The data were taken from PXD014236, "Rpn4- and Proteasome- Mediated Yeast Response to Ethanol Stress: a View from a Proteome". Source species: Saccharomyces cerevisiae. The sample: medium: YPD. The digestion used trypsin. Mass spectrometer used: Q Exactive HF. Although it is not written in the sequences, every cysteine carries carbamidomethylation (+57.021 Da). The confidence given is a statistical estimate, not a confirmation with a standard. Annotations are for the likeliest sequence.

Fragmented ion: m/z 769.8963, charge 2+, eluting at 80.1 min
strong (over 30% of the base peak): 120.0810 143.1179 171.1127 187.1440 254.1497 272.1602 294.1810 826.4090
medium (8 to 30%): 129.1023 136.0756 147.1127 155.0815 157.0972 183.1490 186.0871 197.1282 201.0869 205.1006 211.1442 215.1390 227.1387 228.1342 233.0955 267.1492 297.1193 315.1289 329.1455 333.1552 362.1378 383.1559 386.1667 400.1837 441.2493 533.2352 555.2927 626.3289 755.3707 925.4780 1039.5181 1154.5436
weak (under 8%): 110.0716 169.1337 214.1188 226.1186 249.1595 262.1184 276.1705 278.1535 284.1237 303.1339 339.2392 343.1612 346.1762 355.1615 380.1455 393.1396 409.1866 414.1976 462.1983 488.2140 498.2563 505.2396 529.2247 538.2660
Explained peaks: int. TI-28 at 187.1440; a2 at 143.1179; b2 at 171.1127; b3-18 at 254.1497; F immonium at 120.0810; b3 at 272.1602; y7 at 826.4090; y2 at 294.1810; y5 at 626.3289; int. TI at 215.1390; y1-18 at 129.1023; y3 at 441.2493; y1 at 147.1127; y4 at 555.2927; y6 at 755.3707; int. DNV at 329.1455; int. AE at 201.0869; int. AN at 186.0871; int. ANF at 333.1552; int. DNVA at 400.1837; y9 at 1039.5181; y10 at 1154.5436; int. EAN at 315.1289; int. TI-18 at 197.1282; y8 at 925.4780; int. AEAN at 386.1667; int. EAN-18 at 297.1193; y4-17 at 538.2660; int. NF at 262.1184; int. EANF at 462.1983; int. IDN at 343.1612; int. NFF at 409.1866; int. NV at 214.1188; int. NVAE at 414.1976; y2-18 at 276.1705
Likeliest peptide: AVTIDNVAEANFFK 99%
PTMs: none; Chemical formula: C70H107N17O22; Monoisotopic mass: 1537.7777 Da; Precursor error: +0.3 ppm; Share of listed intensity explained: 75%; Cleavages seen: 12 of 13; Species: Saccharomyces cerevisiae; Precursor neutral mass: 1537.778 Da; Termini: one end was not made by the enzyme; Residues the ladder does not order: A1-V2